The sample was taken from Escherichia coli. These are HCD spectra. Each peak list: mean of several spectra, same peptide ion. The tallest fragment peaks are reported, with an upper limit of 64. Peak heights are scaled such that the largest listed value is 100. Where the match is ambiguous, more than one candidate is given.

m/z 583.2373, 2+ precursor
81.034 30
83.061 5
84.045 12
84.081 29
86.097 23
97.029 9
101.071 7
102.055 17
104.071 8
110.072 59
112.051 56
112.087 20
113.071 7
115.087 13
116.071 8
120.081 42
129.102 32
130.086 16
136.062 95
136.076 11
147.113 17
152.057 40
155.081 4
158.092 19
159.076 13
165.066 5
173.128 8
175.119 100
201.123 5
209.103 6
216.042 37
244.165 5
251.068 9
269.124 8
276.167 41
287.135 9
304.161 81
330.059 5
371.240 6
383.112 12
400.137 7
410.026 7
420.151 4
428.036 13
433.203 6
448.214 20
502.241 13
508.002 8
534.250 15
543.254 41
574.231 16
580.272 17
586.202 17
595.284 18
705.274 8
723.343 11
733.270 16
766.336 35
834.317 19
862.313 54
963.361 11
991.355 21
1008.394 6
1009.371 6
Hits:
  Y[+79.9663]RGEFEER (near certain, 99%)
Modifications: phosphorylation on Y1 | Formula: C47H69N14O19P | Calculated monoisotopic mass: 1164.4601 Da | Matched intensity: 46% | Backbone bonds with an ion: 5 of 7 | Protein match: Chaperone protein ClpB (clpB, P63284) | Position in protein: 251-258
Matched peaks:
* 84.05 = imm. E-18
* 102.06 = imm. E
* 112.09 = imm. R-17
* 120.08 = imm. F
* 136.08 = imm. Y
* 158.09 = y1-17
* 175.12 = y1
* 216.04 = a1
* 287.14 = y2-17
* 304.16 = y2
* 383.11 = b2-17
* 400.14 = b2
* 433.20 = y3
* 534.25 = prec-98^2+
* 574.23 = prec-18^2+
* 580.27 = y4
* 586.20 = b4
* 705.27 = a5
* 733.27 = b5
* 766.34 = y6
* 834.32 = a6
* 862.31 = b6
* 963.36 = a7
* 991.36 = b7